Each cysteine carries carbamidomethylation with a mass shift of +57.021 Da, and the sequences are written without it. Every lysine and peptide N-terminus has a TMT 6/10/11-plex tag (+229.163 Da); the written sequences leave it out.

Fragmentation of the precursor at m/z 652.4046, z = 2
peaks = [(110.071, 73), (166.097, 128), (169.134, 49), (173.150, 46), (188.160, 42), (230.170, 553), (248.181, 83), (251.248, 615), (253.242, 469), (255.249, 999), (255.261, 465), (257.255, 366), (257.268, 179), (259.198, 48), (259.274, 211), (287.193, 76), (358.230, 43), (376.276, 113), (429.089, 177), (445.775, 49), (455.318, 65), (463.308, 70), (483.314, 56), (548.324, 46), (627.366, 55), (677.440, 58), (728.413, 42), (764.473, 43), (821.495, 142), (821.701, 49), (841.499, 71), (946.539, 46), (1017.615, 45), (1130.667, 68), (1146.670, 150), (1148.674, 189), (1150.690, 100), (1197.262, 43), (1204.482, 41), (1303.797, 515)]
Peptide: GPVGSTLSK (0.90)
PTMs: only the fixed ones
Chemical formula: C52[13C]8H104N12[15N]2O17
Calculated mass: 1302.7913 Da
Error: +2.6 ppm
Explained intensity: 29%
Bond coverage: 7 of 8
Protein: phosphoenolpyruvate carboxykinase (GTP) (A0A3Q2FEZ2)
Organism: Cyprinodon variegatus
Observed mass: 1302.795 Da
Residues the ladder does not order: P2-V3
Ions assigned: 230.170 intact tag, 259.198 a1, 287.193 b1, 376.276 y1, 455.318 a3, 463.308 y2, 483.314 b3, 627.366 b5, 677.440 y4, 728.413 b6, 764.473 y5, 821.495 y6, 841.499 b7, 1017.615 y8, 1303.797 parent

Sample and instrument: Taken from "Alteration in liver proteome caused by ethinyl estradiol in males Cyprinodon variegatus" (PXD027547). Organism of origin: Cyprinodon variegatus. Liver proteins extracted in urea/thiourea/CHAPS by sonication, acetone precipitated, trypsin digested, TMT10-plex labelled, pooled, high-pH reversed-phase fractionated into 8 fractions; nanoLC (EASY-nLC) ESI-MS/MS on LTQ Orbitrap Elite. The sample: run type: fraction series; material: liver; sex: male; TMT mix: 5 ethinyl estradiol 100 ng/L pools and 5 solvent control (DMSO) pools; time: 7 days exposure. Proteolysis: trypsin. Run on LTQ Orbitrap Elite.